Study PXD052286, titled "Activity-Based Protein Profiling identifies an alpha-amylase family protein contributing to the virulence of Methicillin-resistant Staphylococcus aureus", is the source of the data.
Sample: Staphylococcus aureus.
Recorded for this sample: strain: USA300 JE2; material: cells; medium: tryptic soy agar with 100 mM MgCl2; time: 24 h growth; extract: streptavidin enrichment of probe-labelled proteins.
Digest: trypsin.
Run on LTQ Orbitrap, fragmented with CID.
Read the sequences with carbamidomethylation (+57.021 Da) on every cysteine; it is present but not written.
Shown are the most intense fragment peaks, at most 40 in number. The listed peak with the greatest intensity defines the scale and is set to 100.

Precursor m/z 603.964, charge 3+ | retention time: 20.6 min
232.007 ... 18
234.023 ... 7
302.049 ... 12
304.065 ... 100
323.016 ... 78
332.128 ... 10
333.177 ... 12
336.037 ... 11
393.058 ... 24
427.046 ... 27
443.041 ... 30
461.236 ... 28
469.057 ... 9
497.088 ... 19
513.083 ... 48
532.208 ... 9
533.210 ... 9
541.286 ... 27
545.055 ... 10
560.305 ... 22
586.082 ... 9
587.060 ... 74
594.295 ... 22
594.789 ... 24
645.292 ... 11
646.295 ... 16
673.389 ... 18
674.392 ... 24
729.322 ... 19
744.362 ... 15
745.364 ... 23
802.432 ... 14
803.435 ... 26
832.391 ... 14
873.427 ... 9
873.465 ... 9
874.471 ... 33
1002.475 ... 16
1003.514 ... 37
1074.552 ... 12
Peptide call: IHSDFEPQGDQPQAIK (possible, 60%)
Precursor neutral mass: 1808.870 Da
Peak assignments:
  541.286 y10++
  729.322 b6
  832.391 b15++